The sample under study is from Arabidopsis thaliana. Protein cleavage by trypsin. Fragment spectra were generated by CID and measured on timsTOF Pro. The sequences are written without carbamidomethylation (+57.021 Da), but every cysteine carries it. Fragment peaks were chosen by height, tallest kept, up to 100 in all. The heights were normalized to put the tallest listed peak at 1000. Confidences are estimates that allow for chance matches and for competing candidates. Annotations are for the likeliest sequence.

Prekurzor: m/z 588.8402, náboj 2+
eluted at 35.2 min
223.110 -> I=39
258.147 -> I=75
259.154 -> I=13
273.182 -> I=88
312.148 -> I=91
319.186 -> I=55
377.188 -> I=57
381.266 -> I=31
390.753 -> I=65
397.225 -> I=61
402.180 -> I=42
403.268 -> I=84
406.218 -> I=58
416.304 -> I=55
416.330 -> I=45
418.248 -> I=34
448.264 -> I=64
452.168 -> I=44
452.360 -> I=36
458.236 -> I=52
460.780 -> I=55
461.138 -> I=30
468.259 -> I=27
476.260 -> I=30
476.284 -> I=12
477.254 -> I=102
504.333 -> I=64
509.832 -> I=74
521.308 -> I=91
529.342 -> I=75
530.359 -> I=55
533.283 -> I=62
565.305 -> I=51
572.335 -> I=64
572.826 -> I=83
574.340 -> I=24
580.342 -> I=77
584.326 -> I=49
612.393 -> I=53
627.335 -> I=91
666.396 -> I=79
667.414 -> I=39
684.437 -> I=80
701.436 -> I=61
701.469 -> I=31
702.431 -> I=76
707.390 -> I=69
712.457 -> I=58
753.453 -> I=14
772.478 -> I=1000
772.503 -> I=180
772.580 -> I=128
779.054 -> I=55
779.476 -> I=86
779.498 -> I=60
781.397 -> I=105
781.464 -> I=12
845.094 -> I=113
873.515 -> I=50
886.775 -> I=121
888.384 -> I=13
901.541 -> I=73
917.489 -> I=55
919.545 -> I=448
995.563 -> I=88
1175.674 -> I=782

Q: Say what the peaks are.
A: 416.304 -> y3, 701.436 -> y6, 772.478 -> y7, 919.545 -> y8, 258.147 -> b3, 476.260 -> b5, 917.489 -> b9, 901.541 -> y8-H2O, 458.236 -> b5-H2O, 448.264 -> a5, 580.342 -> parent-NH3 2+

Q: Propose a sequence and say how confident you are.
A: SAVFALGDRIK
Probability: 0.99

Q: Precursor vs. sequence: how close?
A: We calculate m/z 588.8404, so the error is -0.3 ppm.

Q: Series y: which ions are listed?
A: y3, y6, y7 and y8.

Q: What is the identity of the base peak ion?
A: The ion at m/z 772.478 is y7, corresponding to the last 7 residues (ALGDRIK), charge 1+.